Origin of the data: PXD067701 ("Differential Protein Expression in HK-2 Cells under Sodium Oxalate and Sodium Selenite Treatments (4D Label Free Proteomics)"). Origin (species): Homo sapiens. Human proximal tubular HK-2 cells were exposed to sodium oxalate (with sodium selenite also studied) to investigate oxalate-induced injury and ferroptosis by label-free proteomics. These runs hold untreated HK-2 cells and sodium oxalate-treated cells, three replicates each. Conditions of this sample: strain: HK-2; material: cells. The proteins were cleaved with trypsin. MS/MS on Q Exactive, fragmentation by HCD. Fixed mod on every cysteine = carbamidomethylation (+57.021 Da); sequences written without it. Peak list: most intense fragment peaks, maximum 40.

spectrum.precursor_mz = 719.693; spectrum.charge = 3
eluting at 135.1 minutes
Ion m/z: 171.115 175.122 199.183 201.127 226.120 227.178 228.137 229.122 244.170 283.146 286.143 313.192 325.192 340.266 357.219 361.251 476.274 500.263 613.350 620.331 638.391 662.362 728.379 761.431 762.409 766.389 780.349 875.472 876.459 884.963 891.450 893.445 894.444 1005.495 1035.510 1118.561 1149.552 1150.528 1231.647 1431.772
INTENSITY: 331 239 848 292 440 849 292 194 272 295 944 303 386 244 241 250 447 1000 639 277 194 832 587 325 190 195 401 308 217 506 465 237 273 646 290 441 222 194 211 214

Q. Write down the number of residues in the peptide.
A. The peptide is 18 residues long.

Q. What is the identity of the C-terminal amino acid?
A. K, that is, lysine.

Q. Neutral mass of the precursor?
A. From (m/z − 1.00728) × 3 we get 2156.057 Da.

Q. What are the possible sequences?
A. LLLAGYDDFNCNVWDTLK (99%)

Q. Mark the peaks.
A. 199.183 is a2; 227.178 is b2; 340.266 is b3; 361.251 is y3; 476.274 is y4; 662.362 is y5; 761.431 is y6; 875.472 is y7; 1035.510 is y8; 1149.552 is y9

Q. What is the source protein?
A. Guanine nucleotide-binding protein subunit beta-4 (GNB4, Q9HAV0), residues 284 to 301.

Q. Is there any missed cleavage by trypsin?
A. Missed cleavages: none.

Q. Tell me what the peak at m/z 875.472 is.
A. m/z 875.472 is due to y7, that is, the last 7 residues (NVWDTLK), charge 1+.